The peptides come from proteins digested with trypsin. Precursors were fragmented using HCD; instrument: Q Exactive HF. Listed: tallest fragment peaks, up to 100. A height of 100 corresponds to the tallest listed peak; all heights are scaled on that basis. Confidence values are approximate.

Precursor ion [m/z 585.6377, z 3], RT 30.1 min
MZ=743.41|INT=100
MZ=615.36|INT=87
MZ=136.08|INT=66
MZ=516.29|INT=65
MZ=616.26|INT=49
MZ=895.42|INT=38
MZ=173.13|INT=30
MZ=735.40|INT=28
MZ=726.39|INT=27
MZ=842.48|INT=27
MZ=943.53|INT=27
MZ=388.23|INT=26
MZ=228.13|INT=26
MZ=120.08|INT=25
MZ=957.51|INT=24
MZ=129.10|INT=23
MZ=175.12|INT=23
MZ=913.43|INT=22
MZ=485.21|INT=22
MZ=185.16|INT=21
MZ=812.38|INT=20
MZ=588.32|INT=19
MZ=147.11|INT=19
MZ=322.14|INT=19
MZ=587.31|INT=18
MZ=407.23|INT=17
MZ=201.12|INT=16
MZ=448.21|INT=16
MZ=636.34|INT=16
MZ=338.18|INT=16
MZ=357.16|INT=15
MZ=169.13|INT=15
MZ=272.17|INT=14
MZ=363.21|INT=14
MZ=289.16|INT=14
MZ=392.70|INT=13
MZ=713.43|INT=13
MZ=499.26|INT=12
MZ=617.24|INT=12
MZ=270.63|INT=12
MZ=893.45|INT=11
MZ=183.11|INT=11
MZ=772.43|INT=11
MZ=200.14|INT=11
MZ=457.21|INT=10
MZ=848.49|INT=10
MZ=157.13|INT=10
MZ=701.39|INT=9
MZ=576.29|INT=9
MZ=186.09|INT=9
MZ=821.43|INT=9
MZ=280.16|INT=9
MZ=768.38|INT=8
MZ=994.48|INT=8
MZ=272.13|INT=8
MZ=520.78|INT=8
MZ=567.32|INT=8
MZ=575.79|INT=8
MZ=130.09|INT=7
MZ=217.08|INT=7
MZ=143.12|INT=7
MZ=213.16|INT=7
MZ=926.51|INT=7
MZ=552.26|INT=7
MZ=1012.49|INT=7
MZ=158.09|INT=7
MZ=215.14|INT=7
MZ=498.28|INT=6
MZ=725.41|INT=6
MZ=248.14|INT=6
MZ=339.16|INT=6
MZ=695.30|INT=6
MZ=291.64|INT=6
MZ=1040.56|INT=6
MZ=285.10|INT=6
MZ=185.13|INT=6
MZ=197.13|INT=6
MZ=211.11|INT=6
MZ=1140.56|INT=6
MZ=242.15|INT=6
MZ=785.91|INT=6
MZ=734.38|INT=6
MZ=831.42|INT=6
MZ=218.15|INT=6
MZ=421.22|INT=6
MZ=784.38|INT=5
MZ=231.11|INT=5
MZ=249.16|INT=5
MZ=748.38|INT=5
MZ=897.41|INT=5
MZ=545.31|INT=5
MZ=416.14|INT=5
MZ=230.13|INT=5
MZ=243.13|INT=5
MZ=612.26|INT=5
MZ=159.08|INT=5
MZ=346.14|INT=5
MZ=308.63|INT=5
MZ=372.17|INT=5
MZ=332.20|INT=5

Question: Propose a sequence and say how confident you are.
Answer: TVHM(ox)MPVTVQVQVNR
Estimated probability: 0.85
Competing matches: TVHMM(ox)PVTVQVQVNR (confidence 0.10)
The site of the modification is ambiguous.

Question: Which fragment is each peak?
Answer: y1-NH3+ = 158.09; internal PV-CO = 169.13; a2+ = 173.13; y1+ = 175.12; b2-H2O+ = 183.11; internal PV = 197.13; internal VQ-CO = 200.14; b2+ = 201.12; internal VQ = 228.13; y2-NH3+ = 272.13; internal HM(ox) = 285.10; y2+ = 289.16; b5++ = 308.63; b3+ = 338.18; b6++ = 357.16; y3+ = 388.23; internal HM(ox)M = 416.14; b4-CH4SO+ = 421.22; b8-H2O++ = 448.21; b8++ = 457.21; b4+ = 485.21; y4-H2O+ = 498.28; y4-NH3+ = 499.26; y4+ = 516.29; b5-CH4SO+ = 552.26; y5+ = 615.36; b5+ = 616.26; b6-H2O+ = 695.30; y6-NH3+ = 726.39; y6+ = 743.41; b7-CH4SO+ = 748.38; a7+ = 784.38; b7+ = 812.38; y7+ = 842.48; b8-H2O+ = 895.42; b8+ = 913.43; y8-NH3+ = 926.51; y8+ = 943.53; b9-H2O+ = 994.48; b9+ = 1012.49